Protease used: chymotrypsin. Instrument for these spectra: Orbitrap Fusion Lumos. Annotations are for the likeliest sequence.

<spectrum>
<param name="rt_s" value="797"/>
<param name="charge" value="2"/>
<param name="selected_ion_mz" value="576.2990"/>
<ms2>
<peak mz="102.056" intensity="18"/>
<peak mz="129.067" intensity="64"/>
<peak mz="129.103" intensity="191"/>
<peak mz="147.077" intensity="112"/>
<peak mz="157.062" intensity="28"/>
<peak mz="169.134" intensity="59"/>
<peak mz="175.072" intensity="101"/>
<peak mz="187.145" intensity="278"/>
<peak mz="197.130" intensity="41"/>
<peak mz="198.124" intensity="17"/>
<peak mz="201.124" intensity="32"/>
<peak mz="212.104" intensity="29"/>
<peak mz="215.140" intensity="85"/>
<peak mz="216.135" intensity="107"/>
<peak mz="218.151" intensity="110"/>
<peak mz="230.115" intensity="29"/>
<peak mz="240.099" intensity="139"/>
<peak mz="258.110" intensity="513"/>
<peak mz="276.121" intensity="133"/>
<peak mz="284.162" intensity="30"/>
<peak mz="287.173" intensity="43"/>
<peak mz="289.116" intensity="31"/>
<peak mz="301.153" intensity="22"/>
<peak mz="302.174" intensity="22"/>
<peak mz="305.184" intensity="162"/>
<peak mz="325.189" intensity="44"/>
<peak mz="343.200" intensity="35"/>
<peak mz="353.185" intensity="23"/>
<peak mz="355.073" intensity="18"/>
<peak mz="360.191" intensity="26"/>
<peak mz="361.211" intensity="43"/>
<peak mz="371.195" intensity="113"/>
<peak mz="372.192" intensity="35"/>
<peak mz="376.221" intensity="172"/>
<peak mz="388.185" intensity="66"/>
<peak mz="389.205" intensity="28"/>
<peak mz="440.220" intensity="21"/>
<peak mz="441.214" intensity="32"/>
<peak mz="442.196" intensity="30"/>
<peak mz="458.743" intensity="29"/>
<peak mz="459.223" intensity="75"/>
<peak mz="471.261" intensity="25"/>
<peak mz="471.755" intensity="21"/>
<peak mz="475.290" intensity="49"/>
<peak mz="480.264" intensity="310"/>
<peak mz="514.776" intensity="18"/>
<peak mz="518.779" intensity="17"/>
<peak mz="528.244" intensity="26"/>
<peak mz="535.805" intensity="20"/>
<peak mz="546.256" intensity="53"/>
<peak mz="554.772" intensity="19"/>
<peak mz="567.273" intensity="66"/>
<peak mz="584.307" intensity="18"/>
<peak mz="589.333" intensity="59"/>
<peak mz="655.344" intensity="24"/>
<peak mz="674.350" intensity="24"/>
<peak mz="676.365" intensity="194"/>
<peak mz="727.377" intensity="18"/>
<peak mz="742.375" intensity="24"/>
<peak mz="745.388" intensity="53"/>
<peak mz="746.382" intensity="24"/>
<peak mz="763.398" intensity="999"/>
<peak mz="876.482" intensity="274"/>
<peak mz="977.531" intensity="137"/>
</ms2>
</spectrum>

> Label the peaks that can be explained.
- 589.333: y5
- 676.365: y6
- 763.398: y7
- 201.124: b2
- 302.174: b3
- 389.205: b4
- 745.388: y7-H2O
- 284.162: b3-H2O
- 371.195: b4-H2O
- 361.211: a4
- 102.056: imm(E)

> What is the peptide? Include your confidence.
SLTSSSSVRVE (secure)
Likely co-fragmented peptide: SSTISSNVASKA (2+, m/z 576.30): b2 175.072, y2 218.151, b3 276.121, y3 305.184, y4 376.221, y5 475.290, y9 876.482, y10 977.531